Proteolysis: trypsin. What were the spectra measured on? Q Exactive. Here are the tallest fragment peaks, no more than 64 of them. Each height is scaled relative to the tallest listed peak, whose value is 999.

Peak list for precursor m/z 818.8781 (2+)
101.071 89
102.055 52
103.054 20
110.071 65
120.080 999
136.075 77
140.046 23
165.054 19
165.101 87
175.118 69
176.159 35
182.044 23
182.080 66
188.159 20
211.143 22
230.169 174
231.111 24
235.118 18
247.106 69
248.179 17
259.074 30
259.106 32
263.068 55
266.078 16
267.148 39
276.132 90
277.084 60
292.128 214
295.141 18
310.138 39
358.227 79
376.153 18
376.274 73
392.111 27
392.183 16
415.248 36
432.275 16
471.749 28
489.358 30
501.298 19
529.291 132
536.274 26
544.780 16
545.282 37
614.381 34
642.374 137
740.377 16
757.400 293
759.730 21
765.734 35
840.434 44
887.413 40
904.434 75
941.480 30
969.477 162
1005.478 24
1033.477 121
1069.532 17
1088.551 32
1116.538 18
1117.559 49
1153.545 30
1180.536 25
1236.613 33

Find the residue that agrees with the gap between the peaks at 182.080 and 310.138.
Difference 128.058, in line with glutamine (Q) (residue mass 128.059).

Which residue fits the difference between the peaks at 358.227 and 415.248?
Observed 57.021, residue mass 57.021, matched to glycine (G).

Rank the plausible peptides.
[+229.1629]-QGNLDM[+15.9949]EFFQY [0.99]

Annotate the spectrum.
101.071	Imm-Q
102.055	Imm-E
120.080	Imm-F
136.075	Imm-Y
182.080	y(1)
230.169	intact tag
259.074	int(M[+15.9949]E-18)
263.068	int(DM[+15.9949])
267.148	int(FF-28)
276.132	int(FQ)
277.084	int(M[+15.9949]E)
292.128	y(2)-18
295.141	int(FF)
310.138	y(2)
358.227	b(1)
376.153	int(LDM[+15.9949])
392.111	int(DM[+15.9949]E)
415.248	b(2)
501.298	a(3)
529.291	b(3)
614.381	a(4)
642.374	b(4)
740.377	b(5)-17
757.400	b(5)
840.434	b(6)-64
887.413	b(6)-17
904.434	b(6)
969.477	b(7)-64
1005.478	a(7)
1033.477	b(7)
1180.536	b(8)

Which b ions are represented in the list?
b1, b2, b3, b4, b5, b6, b7 and b8.